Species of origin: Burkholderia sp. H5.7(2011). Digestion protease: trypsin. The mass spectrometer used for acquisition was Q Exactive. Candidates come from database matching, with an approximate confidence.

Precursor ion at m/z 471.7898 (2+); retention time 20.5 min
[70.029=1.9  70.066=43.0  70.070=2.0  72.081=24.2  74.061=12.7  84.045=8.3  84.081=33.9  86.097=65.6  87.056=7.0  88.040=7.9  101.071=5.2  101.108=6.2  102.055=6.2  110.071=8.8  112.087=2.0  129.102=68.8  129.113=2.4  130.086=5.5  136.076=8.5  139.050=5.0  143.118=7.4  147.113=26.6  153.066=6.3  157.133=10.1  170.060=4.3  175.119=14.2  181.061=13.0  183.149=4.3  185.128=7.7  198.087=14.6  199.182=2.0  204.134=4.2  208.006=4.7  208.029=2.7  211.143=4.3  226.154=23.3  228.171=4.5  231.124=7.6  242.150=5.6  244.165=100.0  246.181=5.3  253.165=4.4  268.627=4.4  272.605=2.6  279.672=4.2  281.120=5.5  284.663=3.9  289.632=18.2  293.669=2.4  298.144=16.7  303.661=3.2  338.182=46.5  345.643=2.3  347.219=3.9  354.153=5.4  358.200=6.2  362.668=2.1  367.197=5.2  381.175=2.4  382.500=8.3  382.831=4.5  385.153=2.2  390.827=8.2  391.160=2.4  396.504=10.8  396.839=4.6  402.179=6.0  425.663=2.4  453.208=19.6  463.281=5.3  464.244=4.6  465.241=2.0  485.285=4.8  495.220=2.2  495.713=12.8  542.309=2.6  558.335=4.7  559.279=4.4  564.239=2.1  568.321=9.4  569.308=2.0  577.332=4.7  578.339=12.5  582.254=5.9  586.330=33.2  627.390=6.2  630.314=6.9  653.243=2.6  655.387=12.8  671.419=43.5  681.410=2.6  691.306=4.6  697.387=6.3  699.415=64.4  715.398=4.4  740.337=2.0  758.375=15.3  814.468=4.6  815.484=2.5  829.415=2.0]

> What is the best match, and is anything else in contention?
IRSQTLPK, probability 0.90

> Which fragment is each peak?
70.07 = immonium P, 74.06 = immonium T, 84.05 = immonium Q-NH3, 84.08 = immonium K-NH3, 86.10 = immonium L/I, 101.07 = immonium Q, 101.11 = immonium K, 112.09 = immonium R-NH3, 129.10 = y1-H2O+, 129.11 = immonium R, 130.09 = y1-NH3+, 147.11 = y1+, 226.15 = y2-H2O+, 244.17 = y2+, 253.17 = b2-NH3+, 284.66 = b5-H2O++, 293.67 = b5++, 463.28 = precursor-NH3++, 485.29 = b4+, 558.34 = a5+, 568.32 = b5-H2O+, 569.31 = b5-NH3+, 586.33 = b5+, 671.42 = a6+, 681.41 = b6-H2O+, 699.42 = b6+

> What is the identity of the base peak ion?
The identity of the m/z 244.165 peak is y2+: the last 2 residues (PK), charge 1+.

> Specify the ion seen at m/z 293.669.
The ion at m/z 293.669 is b5++, corresponding to the first 5 residues (IRSQT), charge 2+.

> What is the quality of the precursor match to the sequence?
Theoretical m/z 471.7902; mass error -0.8 ppm.